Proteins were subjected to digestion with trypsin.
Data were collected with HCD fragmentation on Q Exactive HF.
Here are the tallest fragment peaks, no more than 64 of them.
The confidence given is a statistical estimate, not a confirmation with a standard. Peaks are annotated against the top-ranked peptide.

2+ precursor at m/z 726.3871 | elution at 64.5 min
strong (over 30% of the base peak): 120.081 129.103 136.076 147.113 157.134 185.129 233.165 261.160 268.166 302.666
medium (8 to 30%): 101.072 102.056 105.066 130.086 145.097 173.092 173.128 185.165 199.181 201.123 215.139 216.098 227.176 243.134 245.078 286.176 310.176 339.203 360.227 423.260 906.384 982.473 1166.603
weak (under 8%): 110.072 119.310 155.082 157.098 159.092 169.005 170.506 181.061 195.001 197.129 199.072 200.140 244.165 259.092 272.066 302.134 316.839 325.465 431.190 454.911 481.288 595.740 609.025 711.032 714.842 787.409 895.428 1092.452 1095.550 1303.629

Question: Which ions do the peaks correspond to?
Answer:
102.056: imm E
129.103: y1-H2O
130.086: y1-NH3
136.076: imm Y
147.113: y1
157.134: a2
185.129: b2
268.166: b3-H2O
286.176: b3
310.176: y2
339.203: b4-H2O
423.260: y3
982.473: y8
1095.550: y9
1166.603: y10

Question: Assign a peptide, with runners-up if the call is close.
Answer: ALTALSDEEVIYK (near certain)

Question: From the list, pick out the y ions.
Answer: y1, y2, y3, y8, y9 and y10.